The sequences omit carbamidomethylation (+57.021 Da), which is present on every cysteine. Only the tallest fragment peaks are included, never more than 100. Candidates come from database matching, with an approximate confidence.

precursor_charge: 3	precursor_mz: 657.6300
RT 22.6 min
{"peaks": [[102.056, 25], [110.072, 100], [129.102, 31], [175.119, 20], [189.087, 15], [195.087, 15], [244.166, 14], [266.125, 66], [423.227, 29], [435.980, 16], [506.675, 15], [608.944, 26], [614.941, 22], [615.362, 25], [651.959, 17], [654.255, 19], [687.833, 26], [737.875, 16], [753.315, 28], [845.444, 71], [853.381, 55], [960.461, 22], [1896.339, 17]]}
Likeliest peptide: AGHSEN[Deamidated]GVEEDTEGRTGPK - 0.85 / another sequence or form - 0.15
Molecular formula: C78H123N25O35
Explained intensity: 82%
Backbone bonds with an ion: 9 of 18
From protein: Opioid growth factor receptor (OGFR, Q9NZT2)
Residues: 493-511
Species: Homo sapiens
Measured neutral mass: 1969.868 Da
Peak annotations: 102.056 -> immonium E, 110.072 -> immonium H, 129.102 -> y1-H2O, 195.087 -> internal-GH, 244.166 -> y2, 266.125 -> b3, 423.227 -> y8++, 614.941 -> y17+++, 615.362 -> y6, 651.959 -> parent-NH3+++, 654.255 -> b7, 687.833 -> y13++, 753.315 -> b8, 845.444 -> y8, 853.381 -> y16++, 960.461 -> y9

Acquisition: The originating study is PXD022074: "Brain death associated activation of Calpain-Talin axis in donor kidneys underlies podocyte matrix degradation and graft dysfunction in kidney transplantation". The biological material was derived from Homo sapiens. Recorded for this sample: run type: fraction series; material: kidney cortex biopsy, pooled; fraction: gel slice 08. The sample was digested using trypsin. What were the spectra measured on? Q Exactive HF.